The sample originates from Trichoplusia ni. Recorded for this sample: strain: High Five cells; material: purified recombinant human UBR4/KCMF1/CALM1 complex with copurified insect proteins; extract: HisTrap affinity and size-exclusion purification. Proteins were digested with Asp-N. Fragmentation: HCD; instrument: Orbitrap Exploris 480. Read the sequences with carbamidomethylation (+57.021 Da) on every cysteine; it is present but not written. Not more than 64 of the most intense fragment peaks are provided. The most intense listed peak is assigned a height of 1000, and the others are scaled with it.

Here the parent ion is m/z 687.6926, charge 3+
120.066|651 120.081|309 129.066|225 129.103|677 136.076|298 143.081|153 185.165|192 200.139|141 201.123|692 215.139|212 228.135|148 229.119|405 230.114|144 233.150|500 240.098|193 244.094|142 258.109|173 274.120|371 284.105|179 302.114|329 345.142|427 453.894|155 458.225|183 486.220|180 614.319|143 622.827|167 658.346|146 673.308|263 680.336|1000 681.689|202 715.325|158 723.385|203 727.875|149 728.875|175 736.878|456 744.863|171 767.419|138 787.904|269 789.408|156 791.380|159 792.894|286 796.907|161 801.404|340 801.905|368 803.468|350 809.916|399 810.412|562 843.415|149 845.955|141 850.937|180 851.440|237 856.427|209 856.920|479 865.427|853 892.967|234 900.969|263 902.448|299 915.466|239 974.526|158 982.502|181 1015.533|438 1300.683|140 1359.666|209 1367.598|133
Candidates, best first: {"DWNTRTKITQDLEQVIT": 0.99}
Modifications: none
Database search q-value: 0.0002
From protein: La-related protein 1-like (LOC113508673, A0A7E5X2W4)
Stretches of unproven order: D1-W2, N3-R5, T6-K7, T9-Q10
Annotation:
120.066|651[y1] 120.081|309[?] 129.066|225[?] 129.103|677[?] 136.076|298[?] 143.081|153[?] 185.165|192[?] 200.139|141[int(QV-CO)] 201.123|692[int(DL-CO)] 215.139|212[y2-H2O] 228.135|148[int(QV)] 229.119|405[int(DL)] 230.114|144[int(TQ)] 233.150|500[y2] 240.098|193[int(EQ-H2O)] 244.094|142[int(QD)] 258.109|173[int(EQ)] 274.120|371[a2] 284.105|179[b2-H2O] 302.114|329[b2] 345.142|427[int(TQD)] 453.894|155[?] 458.225|183[int(ITQD)] 486.220|180[int(QDLE)] 614.319|143[?] 622.827|167[b10^2] 658.346|146[?] 673.308|263[b5] 680.336|1000[b11^2] 681.689|202[precursor-H2O^3] 715.325|158[?] 723.385|203[?] 727.875|149[b12-H2O^2] 728.875|175[?] 736.878|456[b12^2] 744.863|171[?] 767.419|138[?] 787.904|269[?] 789.408|156[?] 791.380|159[?] 792.894|286[b13-NH3^2] 796.907|161[?] 801.404|340[b13^2] 801.905|368[b13^2 M+1] 803.468|350[?] 809.916|399[?] 810.412|562[?] 843.415|149[?] 845.955|141[?] 850.937|180[?] 851.440|237[?] 856.427|209[b14-H2O^2] 856.920|479[b14-NH3^2] 865.427|853[b14^2] 892.967|234[?] 900.969|263[?] 902.448|299[b7] 915.466|239[?] 974.526|158[?] 982.502|181[?] 1015.533|438[b8] 1300.683|140[?] 1359.666|209[b11] 1367.598|133[?]